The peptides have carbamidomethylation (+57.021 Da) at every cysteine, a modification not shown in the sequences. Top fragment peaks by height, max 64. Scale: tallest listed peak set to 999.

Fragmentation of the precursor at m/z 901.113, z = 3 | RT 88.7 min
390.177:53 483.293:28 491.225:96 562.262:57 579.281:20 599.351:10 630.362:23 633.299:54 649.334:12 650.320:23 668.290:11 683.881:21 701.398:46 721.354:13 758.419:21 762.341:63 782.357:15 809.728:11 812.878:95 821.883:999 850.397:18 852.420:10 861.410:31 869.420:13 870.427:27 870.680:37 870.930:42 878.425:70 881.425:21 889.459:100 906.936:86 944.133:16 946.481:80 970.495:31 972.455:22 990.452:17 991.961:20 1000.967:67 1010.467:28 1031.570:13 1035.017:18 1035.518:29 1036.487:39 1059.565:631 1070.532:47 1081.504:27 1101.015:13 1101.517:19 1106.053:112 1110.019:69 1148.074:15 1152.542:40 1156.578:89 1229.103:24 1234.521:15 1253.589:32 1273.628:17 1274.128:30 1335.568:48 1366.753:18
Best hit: ALQAVFAGMGLPPITDEEVEAATYAH
Certainty: 0.99
PTMs: none
Chemical formula: C121H185N29O39S
Calculated monoisotopic mass: 2700.3105 Da
Intensity explained: 78%
Bond coverage: 16 of 25
Order not shown by the fragments: A1-V5, P12-I14, D16-E17, Y24-H26
Explained peaks:
390.18	y3
483.29	b5
491.23	y4
562.26	y5
630.36	b6
633.30	y6
668.29	y12^2
701.40	b7
758.42	b8
762.34	y7
812.88	y15-18^2
821.88	y15^2
861.41	y8
869.42	y16-18^2
878.43	y16^2
889.46	b9
906.94	y17^2
946.48	b10
972.46	y18^2
990.45	y9
991.96	y19-18^2
1000.97	y19^2
1031.57	a11
1036.49	y20^2
1059.57	b11
1101.02	y21-18^2
1101.52	y21-18^2 iso1
1110.02	y21^2
1234.52	y11
1335.57	y12
1366.75	b14

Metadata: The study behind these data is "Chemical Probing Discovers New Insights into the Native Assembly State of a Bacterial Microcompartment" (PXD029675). Sample: Salmonella enterica subsp. enterica serovar Typhimurium str. LT2. Chemical probes were used to study the native assembly state of a bacterial microcompartment from Salmonella typhimurium LT2. Purified microcompartments were cross-linked with DSSO and analysed by cross-linking mass spectrometry to map protein-protein interactions among shell and cargo proteins. The runs are search results of one cross-linked sample acquired with different fragmentation strategies. Protein cleavage by trypsin. Data were collected with CID fragmentation on Orbitrap Fusion Lumos.